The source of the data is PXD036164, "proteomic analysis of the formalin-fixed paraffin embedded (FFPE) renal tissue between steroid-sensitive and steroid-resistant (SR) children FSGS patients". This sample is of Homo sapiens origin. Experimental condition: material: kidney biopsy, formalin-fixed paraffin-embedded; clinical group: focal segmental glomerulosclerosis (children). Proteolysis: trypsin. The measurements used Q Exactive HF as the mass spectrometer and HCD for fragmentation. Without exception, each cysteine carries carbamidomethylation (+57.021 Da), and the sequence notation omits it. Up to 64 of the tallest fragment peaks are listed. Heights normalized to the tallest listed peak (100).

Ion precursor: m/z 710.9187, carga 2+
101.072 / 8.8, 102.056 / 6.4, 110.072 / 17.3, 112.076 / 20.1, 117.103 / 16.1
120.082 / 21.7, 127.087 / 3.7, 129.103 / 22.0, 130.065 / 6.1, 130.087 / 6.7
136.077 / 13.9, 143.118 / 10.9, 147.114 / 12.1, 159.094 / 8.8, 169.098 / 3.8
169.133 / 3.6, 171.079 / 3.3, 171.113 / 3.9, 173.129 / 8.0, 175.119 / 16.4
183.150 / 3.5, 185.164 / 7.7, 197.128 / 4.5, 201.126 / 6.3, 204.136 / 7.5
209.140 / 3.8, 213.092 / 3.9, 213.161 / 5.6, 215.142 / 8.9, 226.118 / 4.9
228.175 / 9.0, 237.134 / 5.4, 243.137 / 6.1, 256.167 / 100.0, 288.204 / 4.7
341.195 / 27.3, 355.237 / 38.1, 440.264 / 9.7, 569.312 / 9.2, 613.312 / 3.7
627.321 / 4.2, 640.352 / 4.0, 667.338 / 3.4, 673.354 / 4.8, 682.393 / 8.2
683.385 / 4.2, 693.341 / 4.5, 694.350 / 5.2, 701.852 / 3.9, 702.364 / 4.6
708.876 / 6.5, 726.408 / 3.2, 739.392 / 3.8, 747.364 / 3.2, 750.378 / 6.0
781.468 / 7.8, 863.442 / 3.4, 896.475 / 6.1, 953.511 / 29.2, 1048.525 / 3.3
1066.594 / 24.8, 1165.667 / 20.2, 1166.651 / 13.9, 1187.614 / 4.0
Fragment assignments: y1 at 147.11; y2 at 204.14; y3 at 341.20; y4 at 440.26; y5 at 569.31; y6 at 682.39; y7 at 781.47; y9 at 953.51; y10 at 1066.59; y11 at 1165.67; b2 at 256.17; b3 at 355.24; y1-H2O at 129.10; y1-NH3 at 130.09; a2 at 228.18; internal LG-CO at 143.12; internal LG at 171.11; internal VH-CO at 209.14; internal VL at 213.16; internal IE-CO at 215.14; internal VH at 237.13; internal IE at 243.14; imm E at 102.06; imm H at 110.07
Candidate sequences:
* VK(fo)VLGDVIEVHGK [low]
* (fo)-VKVLGDVIEVHGK [very low]
Localization is not certain.
Species: Homo sapiens; Observed mass: 1419.823 Da